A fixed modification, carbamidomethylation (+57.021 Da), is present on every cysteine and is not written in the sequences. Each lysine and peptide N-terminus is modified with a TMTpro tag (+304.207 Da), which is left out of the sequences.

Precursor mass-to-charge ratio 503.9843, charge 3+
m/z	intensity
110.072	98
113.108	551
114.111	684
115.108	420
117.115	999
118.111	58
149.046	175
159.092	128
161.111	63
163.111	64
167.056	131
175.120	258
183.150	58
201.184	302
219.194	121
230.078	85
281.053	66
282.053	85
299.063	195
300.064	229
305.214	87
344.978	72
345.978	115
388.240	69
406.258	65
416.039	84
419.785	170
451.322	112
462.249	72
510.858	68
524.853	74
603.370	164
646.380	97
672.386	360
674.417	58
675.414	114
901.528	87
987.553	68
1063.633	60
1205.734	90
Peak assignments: 175.120 is y1 +R | 462.249 is y3 +WT | 672.386 is y5 +PI | 406.258 is b1 +T | 419.785 is b2²⁺ +K | 524.853 is b4²⁺ +PI | 159.092 is imm(W) | 305.214 is whole tag
Putative peptide: TKPIWTR (confidence 0.90)
Modifications: only the fixed ones
Precursor mass error: -0.9 ppm
Share of listed intensity explained: 18%
Bonds covered: 4 of 6
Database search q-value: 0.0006
Order taken from the database: P3-I4, W5-T6

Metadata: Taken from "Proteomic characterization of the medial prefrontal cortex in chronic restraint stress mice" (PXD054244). Taxonomy: Mus musculus. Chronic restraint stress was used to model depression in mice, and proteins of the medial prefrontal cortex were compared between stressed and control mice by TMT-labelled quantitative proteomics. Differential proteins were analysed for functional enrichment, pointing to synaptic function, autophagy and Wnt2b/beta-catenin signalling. Proteolytic enzyme: trypsin. What were the spectra measured on? Orbitrap Fusion Lumos.